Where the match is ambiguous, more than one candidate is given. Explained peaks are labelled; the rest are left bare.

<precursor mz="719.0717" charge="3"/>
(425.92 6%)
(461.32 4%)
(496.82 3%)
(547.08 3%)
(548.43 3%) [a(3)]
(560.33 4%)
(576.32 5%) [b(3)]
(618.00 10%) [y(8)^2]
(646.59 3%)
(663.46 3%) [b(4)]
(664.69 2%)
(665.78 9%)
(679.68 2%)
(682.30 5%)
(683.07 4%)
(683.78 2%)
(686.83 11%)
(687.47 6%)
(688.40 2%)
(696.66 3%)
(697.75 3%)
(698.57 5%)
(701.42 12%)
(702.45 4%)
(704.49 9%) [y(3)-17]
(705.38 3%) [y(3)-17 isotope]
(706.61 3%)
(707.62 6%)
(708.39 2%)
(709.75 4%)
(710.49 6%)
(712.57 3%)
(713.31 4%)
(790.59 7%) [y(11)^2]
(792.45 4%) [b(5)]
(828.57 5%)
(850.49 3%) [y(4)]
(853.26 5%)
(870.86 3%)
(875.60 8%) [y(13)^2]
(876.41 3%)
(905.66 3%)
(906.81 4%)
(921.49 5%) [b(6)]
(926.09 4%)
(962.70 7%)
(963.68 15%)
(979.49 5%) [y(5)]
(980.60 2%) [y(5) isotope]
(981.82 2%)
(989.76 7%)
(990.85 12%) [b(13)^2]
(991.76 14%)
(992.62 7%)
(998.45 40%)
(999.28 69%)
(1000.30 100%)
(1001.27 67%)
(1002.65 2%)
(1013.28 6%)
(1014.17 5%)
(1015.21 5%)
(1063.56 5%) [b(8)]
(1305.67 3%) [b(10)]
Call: (+304.21)-TGISEEAAIEENK(+304.21)R (very high, 99%)
Calculated mass: 2154.1778 Da; Mass error: +7.2 ppm; Intensity explained: 15%; Bonds covered: 9 of 13; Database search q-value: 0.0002; Protein match: Telomere-associated protein RIF1 (RIF1, Q5UIP0); Measured neutral mass: 2154.193 Da; Order not shown by the fragments: G2-I3, E11-K13

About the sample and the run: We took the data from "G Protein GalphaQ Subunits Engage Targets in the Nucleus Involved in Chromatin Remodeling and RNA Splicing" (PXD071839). Sample source (organism): Homo sapiens. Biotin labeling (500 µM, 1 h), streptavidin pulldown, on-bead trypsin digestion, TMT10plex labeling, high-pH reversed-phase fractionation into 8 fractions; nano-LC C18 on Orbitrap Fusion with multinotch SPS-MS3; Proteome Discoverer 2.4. Digestion of the proteins employed trypsin. MS instrument: Orbitrap Fusion | fragmentation: CID. Fragment m/z values are accurate only to about 0.5.